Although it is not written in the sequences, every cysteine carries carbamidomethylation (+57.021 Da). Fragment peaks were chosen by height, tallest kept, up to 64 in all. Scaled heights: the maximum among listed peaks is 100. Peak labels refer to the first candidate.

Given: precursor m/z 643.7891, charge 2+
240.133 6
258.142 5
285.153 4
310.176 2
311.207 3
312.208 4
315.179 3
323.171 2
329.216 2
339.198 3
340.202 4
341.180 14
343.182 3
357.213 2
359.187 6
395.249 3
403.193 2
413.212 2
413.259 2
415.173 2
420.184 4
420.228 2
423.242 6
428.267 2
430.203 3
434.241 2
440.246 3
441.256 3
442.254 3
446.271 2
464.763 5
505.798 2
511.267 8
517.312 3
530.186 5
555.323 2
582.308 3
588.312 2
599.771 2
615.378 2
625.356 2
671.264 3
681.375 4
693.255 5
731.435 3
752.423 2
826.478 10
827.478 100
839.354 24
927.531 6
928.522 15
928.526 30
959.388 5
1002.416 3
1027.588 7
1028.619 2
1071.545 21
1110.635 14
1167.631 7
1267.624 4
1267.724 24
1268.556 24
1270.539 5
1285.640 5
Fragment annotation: 839.354 is y7+ | 959.388 is b9-H2O+ | 285.153 is b3+ | 420.184 is y7++ | 1002.416 is y8+ | 671.264 is y5+ | 430.203 is b4-H2O+ | 310.176 is y2+
Proposed sequence: QGVYPADMDYK
Confidence: 60%
Also possible: -

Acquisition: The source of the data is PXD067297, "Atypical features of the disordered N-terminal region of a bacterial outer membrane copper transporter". Organism: Caulobacter vibrioides NA1000. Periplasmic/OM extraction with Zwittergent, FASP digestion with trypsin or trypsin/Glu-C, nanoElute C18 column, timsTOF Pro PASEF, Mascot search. The sample: strain: NA1000; medium: PYE. Protease used: trypsin. Tandem mass spectra were obtained on timsTOF Pro.